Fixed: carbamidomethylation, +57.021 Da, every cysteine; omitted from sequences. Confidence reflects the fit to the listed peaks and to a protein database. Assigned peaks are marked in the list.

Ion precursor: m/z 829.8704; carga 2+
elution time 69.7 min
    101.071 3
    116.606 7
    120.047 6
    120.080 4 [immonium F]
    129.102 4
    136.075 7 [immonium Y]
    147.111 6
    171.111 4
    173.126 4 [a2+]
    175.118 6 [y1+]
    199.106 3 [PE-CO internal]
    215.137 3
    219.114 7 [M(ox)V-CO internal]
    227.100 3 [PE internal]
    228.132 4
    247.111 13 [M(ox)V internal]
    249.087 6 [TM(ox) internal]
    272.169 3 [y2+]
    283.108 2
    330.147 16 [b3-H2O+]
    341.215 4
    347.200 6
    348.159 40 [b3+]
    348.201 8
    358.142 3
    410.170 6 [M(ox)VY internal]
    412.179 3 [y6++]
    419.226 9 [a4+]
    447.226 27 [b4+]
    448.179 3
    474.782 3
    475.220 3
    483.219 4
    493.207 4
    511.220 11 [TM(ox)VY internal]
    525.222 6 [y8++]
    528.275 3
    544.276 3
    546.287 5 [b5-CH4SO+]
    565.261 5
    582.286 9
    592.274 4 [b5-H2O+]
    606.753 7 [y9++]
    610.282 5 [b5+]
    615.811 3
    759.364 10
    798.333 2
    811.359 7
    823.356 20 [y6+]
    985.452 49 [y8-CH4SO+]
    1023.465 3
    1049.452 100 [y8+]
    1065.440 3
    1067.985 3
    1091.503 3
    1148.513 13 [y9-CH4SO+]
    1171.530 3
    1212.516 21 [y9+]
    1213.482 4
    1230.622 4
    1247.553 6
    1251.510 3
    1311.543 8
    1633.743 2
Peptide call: VTM(ox)VYPEPFCM(ox)PR
Match confidence: probable
Precursor mass error: -2.4 ppm; Bond coverage: 6 of 12; Order not fixed by the main ion series: V1-M3, P6-E7, P8-M11

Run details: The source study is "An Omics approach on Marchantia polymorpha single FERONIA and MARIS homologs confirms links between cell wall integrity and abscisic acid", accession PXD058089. Species: Marchantia polymorpha. Sample conditions: run type: fraction series; material: thallus with rhizoids; pooled conditions: Tak-1, Tak-2, Mpfer-1, Mpmri-1; extract: strong cation exchange fractionation; fraction: SCX fraction 5. The digesting enzyme was trypsin. Instrument: Q Exactive Plus, HCD.